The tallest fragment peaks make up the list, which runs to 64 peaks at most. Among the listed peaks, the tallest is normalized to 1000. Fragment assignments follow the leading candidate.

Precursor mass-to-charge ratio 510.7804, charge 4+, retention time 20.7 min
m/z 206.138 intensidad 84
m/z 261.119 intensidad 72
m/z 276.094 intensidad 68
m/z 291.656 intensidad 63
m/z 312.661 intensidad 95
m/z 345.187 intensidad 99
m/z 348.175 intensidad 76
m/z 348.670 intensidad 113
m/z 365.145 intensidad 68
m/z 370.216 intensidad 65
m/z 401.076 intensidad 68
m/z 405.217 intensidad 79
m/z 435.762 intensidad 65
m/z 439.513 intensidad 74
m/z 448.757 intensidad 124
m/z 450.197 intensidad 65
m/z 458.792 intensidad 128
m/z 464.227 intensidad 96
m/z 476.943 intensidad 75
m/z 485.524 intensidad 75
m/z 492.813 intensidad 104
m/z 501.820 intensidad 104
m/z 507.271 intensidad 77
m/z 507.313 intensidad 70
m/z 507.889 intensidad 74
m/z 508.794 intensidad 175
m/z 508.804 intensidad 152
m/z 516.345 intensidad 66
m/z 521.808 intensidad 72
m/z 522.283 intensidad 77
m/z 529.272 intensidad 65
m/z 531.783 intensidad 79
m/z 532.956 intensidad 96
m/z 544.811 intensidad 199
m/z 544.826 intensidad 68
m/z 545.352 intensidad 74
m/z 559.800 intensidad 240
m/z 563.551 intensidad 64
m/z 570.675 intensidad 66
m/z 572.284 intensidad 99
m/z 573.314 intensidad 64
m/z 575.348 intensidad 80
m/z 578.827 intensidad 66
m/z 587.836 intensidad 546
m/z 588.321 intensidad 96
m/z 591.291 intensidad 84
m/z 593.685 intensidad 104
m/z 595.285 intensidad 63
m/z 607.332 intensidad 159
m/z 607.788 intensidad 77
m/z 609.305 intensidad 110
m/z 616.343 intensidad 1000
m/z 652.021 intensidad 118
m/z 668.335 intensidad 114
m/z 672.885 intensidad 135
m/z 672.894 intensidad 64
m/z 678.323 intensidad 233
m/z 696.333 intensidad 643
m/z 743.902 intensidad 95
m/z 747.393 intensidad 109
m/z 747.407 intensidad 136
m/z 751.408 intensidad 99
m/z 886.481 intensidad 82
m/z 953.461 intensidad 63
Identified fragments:
| m/z | ion |
|---|---|
| 345.187 | b3 |
| 348.670 | b6^2 |
| 405.217 | b7^2 |
| 508.794 | y9^2 |
| 529.272 | internal PSTSR |
| 578.827 | y11-H2O^2 |
| 587.836 | y11^2 |
| 591.291 | b5-H2O |
| 607.332 | y12-H2O^2 |
| 609.305 | b5 |
| 616.343 | y12^2 |
| 668.335 | a6 |
| 672.885 | y13^2 |
| 678.323 | b6-H2O |
| 696.333 | b6 |
| 747.393 | y7 |
| 886.481 | y8-NH3 |
| 953.461 | b9 |
Proposed peptide: STRTYSLGSALRPSTSRSL
Confidence: 90%
Formula: C85H146N28O30
Calculated mass: 2039.0760 Da
Precursor mass error: +8.1 ppm
Intensity explained: 48%
Cleavages seen: 8 of 18
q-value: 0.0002
From protein: Vimentin (Vim, P20152)
Protein positions: 34-52
Taxon: Mus musculus
Measured neutral mass: 2039.092 Da
Order not shown by the fragments: S1-R3, T4-Y5, L11-R12, P13-L19

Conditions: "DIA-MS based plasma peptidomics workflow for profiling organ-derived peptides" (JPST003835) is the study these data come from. Source organism: Mus musculus. The peptides were analyzed without enzymatic digestion. Acquisition instrument: timsTOF HT.